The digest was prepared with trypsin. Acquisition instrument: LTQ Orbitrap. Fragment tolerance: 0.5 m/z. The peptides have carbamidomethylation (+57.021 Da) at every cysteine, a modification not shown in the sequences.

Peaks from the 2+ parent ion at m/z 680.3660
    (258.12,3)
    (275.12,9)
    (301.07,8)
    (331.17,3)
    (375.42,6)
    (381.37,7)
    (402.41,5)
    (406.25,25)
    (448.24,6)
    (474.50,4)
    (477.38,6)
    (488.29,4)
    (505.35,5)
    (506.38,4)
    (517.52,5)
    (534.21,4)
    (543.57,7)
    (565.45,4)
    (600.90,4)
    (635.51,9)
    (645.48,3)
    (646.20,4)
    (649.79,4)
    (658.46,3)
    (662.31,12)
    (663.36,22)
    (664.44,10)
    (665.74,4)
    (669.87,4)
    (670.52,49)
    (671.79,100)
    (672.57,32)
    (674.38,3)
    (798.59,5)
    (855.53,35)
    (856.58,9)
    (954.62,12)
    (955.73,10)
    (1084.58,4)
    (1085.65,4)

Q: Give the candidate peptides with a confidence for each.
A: CNMVGKPVVVTR - 99%

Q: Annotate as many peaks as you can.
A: y3 = 375.42, y4 = 474.50, y6 = 670.52, y7 = 798.59, y8 = 855.53, y9 = 954.62, y10 = 1085.65, y10++ = 543.57, b2 = 275.12, b3 = 406.25, b4 = 505.35, b10 = 1084.58, b2-NH3 = 258.12, b4-NH3 = 488.29, a4 = 477.38, a6 = 662.31, precursor-H2O++ = 671.79, y8 isotope = 856.58

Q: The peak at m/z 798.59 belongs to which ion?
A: m/z 798.59 is labelled y7, which refers to the last 7 residues (KPVVVTR), charge 1+.

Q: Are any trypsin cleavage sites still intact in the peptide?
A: The peptide contains none.

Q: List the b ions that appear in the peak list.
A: b2, b3, b4 and b10.